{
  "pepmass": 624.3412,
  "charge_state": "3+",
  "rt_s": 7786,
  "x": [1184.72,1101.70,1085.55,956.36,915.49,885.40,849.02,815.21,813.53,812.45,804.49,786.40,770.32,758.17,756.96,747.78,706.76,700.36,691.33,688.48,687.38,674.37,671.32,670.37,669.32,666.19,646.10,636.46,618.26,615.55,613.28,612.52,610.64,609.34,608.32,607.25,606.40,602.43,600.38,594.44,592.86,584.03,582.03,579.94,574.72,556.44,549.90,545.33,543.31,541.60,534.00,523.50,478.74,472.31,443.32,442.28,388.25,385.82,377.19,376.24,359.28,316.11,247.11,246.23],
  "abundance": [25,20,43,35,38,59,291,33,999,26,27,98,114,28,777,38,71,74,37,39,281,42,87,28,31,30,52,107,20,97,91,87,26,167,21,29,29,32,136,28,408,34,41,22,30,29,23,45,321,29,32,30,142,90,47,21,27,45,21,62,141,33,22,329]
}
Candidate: [TMT6plex]-GTPADVDAEVSQLLAR
Probability correct: 0.99
Competing matches: none
Molecular formula: C77[13C]4H136N21[15N]O28 | Calculated monoisotopic mass: 1869.9999 Da | Precursor error: +1.0 ppm | Share of listed intensity explained: 75% | Cleavages seen: 13 of 15 | Species: Paratrimastix pyriformis | Termini: one end was not made by the enzyme
Marked peaks: 246.23 [y2]; 359.28 [y3]; 388.25 [b2]; 472.31 [y4]; 478.74 [b8^2]; 543.31 [b9^2]; 556.44 [b4]; 592.86 [b10^2]; 600.38 [y5]; 636.46 [b11^2]; 671.32 [b5]; 687.38 [y6]; 688.48 [y6+i]; 691.33 [b12-H2O^2]; 700.36 [b12^2]; 756.96 [b13^2]; 770.32 [b6]; 786.40 [y7]; 813.53 [b14^2]; 849.02 [b15^2]; 885.40 [b7]; 915.49 [y8]; 956.36 [b8]; 1085.55 [b9]; 1101.70 [y10]

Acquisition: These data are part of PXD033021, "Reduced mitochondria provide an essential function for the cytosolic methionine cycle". The sample was prepared from Paratrimastix pyriformis. Conditions of this sample: material: cells; tmt channels: differential centrifugation subcellular fractions (LOPIT). Cleaved with trypsin. Setup: Orbitrap Fusion, CID. Fragments were measured at unit resolution, so match them within 0.5 m/z.